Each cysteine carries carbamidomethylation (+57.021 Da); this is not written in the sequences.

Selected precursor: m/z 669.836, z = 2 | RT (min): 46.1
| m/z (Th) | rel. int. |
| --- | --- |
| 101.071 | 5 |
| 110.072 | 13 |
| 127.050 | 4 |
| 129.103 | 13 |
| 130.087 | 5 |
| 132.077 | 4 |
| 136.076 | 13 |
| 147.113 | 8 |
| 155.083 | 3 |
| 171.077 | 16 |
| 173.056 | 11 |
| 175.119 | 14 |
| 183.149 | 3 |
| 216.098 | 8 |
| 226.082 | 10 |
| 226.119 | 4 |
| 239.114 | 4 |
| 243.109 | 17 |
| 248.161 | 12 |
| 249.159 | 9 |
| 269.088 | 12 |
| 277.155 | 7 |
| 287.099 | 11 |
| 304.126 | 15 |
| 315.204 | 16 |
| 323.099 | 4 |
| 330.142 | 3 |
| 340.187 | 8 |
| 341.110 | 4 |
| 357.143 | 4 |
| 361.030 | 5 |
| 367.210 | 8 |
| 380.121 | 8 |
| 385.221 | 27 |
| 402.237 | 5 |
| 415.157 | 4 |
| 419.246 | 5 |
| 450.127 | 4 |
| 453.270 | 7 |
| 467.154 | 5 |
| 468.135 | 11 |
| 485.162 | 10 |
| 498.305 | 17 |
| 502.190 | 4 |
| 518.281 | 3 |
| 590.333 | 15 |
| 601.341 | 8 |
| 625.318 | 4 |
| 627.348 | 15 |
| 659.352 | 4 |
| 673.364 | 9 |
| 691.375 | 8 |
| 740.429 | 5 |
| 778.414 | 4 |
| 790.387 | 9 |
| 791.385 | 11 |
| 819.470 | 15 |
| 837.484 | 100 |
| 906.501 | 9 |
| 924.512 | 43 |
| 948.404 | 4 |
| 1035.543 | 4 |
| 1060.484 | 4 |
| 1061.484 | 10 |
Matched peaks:
- y1, 147.113
- y2, 248.161
- y3, 385.221
- y4, 498.305
- y5, 627.348
- y6, 740.429
- y7, 837.484
- y7++, 419.246
- y8, 924.512
- b2, 173.056
- b3, 287.099
- b4, 415.157
- b5, 502.190
- y1-H2O, 129.103
- y1-NH3, 130.087
- y3-H2O, 367.210
- y7-H2O, 819.470
- y8-H2O, 906.501
- y9-NH3, 1035.543
- y9-NH3++, 518.281
- b3-H2O, 269.088
- b5-NH3, 485.162
- internal-QS, 216.098
- internal-HT, 239.114
- internal-NQ, 243.109
- internal-NQS, 330.142
- internal-PIE, 340.187
- internal-PIEL, 453.270
- internal-PIELH, 590.333
- internal-PIELHT, 691.375
- Imm-Q, 101.071
- Imm-H, 110.072
Top hit: GDNQSPIELHTK
Confidence in the match: very high
Molecular formula: C56H91N17O21
Bonds covered: 10 of 11
Protein match: Carbonic anhydrase 3 (Ca3, P16015)
Location: 25-36
Protein's organism: Mus musculus
Measured neutral mass: 1337.657 Da

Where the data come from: organism=Mus musculus. Recorded for this sample: material: inferior vena cava tissue; time: postoperative day 7. Digestion: trypsin. Data were collected on Q Exactive HF.